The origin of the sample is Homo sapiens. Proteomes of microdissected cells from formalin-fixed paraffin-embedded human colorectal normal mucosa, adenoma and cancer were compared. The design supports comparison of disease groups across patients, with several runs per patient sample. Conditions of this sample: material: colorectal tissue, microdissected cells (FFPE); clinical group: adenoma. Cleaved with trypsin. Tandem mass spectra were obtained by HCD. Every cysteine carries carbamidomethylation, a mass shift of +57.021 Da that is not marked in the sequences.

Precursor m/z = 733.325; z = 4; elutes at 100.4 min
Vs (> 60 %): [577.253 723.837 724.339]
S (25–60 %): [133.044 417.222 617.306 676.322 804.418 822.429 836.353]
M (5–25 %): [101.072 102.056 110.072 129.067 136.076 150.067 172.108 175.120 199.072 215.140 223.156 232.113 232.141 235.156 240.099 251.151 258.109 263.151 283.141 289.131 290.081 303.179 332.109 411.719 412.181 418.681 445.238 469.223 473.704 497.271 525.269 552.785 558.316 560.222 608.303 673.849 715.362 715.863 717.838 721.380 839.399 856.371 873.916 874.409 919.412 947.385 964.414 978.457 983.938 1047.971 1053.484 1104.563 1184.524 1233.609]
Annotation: y1+ +R 175.120 | y2+ +G 232.141 | y3+ +A 303.179 | y4+ +N 417.222 | y5+ +C 577.253 | y5++ 289.131 | y6+ +V 676.322 | y7+ +C 836.353 | y7++ 418.681 | y8+ +Q 964.414 | b2+ +LH 251.151 | b5+ +GHL 558.316 | b6+ +Y 721.380 | b7+ +T 822.429 | b7++ 411.719 | b10+ +PGQ 1104.563 | b10++ 552.785 | b11+ +E 1233.609 | b11++ 617.306 | b12++ +I 673.849 | b15++ +TN(+0.98)D 839.399 | b16++ +C 919.412 | b17++ +E 983.938 | b18++ +Q 1047.971 | y5-NH3+ 560.222 | y8-NH3+ 947.385 | b7-H2O+ 804.418 | b11-H2O++ 608.303 | b13-H2O++ 715.362 | b13-NH3++ 715.863 | a2+ 223.156 | internal AG 129.067 | internal IT 215.140 | internal QE-H2O 240.099 | internal QE 258.109 | internal PGQ 283.141 | internal CE 290.081 | internal TN(+0.98)D 332.109 | internal PGQEI 525.269 | immonium Q 101.072 | immonium E 102.056 | immonium H 110.072 | immonium C(cam) 133.044 | immonium Y 136.076
Best hit: LHGHLYTPGQEITN(+0.98)DCEQCVCNAGR
Match confidence: 99%
Formula: C119H184N38O43S3; Theoretical neutral mass: 2929.2542 Da; Bond coverage: 17 of 24; Organism: Homo sapiens; Observed mass: 2929.271 Da